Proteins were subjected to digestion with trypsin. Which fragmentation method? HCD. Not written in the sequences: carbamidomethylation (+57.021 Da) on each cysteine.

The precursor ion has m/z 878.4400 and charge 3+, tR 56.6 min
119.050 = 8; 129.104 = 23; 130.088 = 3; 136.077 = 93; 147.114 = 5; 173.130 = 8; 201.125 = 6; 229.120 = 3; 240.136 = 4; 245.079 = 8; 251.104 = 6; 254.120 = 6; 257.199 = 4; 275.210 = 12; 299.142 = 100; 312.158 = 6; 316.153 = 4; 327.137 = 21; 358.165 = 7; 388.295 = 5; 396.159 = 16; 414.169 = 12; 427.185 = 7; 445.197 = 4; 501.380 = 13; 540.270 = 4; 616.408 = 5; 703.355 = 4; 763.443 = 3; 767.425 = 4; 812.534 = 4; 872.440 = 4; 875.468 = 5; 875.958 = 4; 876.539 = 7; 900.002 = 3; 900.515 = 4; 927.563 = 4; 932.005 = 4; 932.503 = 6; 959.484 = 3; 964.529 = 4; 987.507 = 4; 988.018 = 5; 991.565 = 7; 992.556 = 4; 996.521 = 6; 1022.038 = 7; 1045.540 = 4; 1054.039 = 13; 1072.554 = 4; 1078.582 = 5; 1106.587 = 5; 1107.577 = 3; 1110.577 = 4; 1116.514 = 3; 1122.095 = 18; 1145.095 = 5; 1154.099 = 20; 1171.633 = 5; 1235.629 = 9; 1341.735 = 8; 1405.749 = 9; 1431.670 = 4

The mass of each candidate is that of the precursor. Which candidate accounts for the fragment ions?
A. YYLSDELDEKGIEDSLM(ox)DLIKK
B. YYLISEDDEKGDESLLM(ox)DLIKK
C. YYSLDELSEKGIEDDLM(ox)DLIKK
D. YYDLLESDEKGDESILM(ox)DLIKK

YYSLDELSEKGIEDDLM(ox)DLIKK, choice C. Matched b and y ions per candidate: 15 for A, 11 for B, 20 for C and 11 for D.

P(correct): 0.99
Interpreted peaks: 147.114 = y1 | 275.210 = y2 | 388.295 = y3 | 501.380 = y4 | 616.408 = y5 | 763.443 = y6 | 876.539 = y7 | 991.565 = y8 | 1106.587 = y9 | 1235.629 = y10 | 1405.749 = y12 | 767.425 = y13++ | 875.468 = y15++ | 932.005 = y16++ | 996.521 = y17++ | 1054.039 = y18++ | 1110.577 = y19++ | 1154.099 = y20++ | 327.137 = b2 | 414.169 = b3 | 129.104 = y1-H2O | 130.088 = y1-NH3 | 257.199 = y2-H2O | 812.534 = y7-CH4SO | 927.563 = y8-CH4SO | 1171.633 = y10-CH4SO | 1341.735 = y12-CH4SO | 900.002 = y16-CH4SO++ | 964.529 = y17-CH4SO++ | 987.507 = y17-H2O++ | 988.018 = y17-NH3++ | 1022.038 = y18-CH4SO++ | 1078.582 = y19-CH4SO++ | 1122.095 = y20-CH4SO++ | 1145.095 = y20-H2O++ | 396.159 = b3-H2O | 299.142 = a2 | 872.440 = parent-H2O+++ | 173.130 = internal-SL-CO | 201.125 = internal-SL | 229.120 = internal-LD | 245.079 = internal-DE | 251.104 = internal-YS | 316.153 = internal-SLD | 358.165 = internal-LDE | 445.197 = internal-SLDE | 136.077 = immonium Y | 932.503 = y16++ 13C